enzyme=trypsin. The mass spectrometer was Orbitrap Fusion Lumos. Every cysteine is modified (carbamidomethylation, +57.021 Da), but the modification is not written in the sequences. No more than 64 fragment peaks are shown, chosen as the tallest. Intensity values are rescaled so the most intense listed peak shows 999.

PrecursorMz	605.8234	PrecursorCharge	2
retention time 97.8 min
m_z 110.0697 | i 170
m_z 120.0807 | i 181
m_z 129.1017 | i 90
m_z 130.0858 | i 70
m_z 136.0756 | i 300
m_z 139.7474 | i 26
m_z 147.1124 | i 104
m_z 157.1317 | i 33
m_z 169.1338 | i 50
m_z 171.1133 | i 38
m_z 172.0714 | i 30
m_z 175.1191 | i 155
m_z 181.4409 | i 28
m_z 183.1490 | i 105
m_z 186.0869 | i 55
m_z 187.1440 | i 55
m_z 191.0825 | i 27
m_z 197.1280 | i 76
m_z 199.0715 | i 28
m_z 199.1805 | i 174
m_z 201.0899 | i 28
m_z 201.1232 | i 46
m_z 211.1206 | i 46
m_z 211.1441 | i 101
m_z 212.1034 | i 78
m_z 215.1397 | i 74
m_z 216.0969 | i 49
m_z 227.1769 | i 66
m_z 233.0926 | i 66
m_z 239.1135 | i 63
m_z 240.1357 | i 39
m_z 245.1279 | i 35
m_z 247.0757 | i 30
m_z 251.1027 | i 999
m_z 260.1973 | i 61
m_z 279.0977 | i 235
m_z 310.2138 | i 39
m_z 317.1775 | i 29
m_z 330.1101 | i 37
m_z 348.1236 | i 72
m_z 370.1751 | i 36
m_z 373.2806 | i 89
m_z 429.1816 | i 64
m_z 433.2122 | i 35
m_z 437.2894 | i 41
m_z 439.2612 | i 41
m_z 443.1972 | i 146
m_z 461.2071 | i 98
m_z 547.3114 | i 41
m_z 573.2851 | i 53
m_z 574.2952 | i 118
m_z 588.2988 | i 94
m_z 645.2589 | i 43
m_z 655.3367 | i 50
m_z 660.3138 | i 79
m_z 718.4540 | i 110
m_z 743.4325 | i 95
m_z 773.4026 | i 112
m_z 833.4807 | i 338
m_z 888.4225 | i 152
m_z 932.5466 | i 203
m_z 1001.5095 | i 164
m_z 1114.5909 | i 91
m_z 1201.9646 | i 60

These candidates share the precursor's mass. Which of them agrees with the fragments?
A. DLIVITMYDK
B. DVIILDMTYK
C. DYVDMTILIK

C

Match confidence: near certain
Fragment assignments: 147.1124 y1 | 260.1973 y2 | 373.2806 y3 | 718.4540 y6 | 833.4807 y7 | 932.5466 y8 | 279.0977 b2 | 129.1017 y1-H2O | 130.0858 y1-NH3 | 251.1027 a2 | 330.1101 internal DMT-H2O | 348.1236 internal DMT | 461.2071 internal DMTI | 136.0756 immonium Y